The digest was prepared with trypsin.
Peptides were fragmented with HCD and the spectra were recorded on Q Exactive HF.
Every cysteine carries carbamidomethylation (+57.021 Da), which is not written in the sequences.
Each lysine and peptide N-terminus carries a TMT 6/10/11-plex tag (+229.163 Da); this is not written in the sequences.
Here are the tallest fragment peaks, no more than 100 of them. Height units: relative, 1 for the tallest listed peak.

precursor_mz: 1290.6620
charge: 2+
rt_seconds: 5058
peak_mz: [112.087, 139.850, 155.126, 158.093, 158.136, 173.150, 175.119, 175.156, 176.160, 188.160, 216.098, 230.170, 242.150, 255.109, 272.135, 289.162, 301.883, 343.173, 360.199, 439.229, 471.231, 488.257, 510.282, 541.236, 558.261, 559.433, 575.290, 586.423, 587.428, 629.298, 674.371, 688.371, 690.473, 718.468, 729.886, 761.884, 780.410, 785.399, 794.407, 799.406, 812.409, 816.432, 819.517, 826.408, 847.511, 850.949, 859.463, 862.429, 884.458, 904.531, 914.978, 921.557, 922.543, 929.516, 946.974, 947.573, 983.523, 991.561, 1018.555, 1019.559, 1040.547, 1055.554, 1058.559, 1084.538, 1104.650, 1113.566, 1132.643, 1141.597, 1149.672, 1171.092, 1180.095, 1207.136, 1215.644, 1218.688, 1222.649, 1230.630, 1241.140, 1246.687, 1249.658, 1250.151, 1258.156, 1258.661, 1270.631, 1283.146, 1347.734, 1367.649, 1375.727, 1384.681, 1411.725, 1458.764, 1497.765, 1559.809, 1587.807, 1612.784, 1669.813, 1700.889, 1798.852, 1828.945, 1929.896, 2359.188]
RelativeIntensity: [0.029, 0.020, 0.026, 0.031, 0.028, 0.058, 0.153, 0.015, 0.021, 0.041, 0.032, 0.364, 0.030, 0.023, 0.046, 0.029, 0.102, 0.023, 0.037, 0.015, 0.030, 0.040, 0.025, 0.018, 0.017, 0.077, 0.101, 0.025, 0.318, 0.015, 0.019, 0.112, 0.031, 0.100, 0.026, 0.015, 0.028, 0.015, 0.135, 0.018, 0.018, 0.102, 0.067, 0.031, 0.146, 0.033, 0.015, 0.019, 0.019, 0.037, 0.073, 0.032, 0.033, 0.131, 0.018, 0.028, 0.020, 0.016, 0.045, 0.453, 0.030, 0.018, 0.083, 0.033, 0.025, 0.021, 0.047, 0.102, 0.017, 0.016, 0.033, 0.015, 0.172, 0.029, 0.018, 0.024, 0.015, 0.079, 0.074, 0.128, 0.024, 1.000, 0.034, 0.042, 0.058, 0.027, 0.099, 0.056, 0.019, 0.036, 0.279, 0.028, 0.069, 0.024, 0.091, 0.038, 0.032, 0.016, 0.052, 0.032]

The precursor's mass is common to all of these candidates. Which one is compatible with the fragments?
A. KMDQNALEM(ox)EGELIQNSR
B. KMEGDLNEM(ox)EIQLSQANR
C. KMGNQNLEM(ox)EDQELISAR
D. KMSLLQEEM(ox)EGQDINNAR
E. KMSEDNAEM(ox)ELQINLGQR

Candidate B: KMEGDLNEM(ox)EIQLSQANR.

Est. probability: 99%
Peak labels: {"112.087": "imm(R-NH3)", "158.093": "y1-NH3", "175.119": "y1", "230.170": "whole tag", "272.135": "y2-NH3", "289.162": "y2", "343.173": "y3-NH3", "360.199": "y3", "471.231": "y4-NH3", "488.257": "y4", "558.261": "y5-NH3", "559.433": "a1", "575.290": "y5", "587.428": "b1", "688.371": "y6", "690.473": "a2", "718.468": "b2", "761.884": "b9++", "799.406": "y7-NH3", "816.432": "y7", "819.517": "a3", "826.408": "b10++", "847.511": "b3", "904.531": "b4", "929.516": "y8", "946.974": "b12++", "991.561": "a5", "1019.559": "b5", "1040.547": "y9-H2O", "1058.559": "y9", "1104.650": "a6", "1132.643": "b6", "1141.597": "y10-CH4SO", "1218.688": "a7", "1246.687": "b7", "1258.661": "p-CH4SO++", "1270.631": "y11-CH4SO", "1347.734": "a8", "1375.727": "b8", "1384.681": "y12-CH4SO", "1458.764": "b9-CH4SO", "1497.765": "y13-CH4SO", "1587.807": "b10-CH4SO", "1612.784": "y14-CH4SO", "1669.813": "y15-CH4SO", "1700.889": "b11-CH4SO", "1798.852": "y16-CH4SO", "1828.945": "b12-CH4SO", "1929.896": "y17-CH4SO"}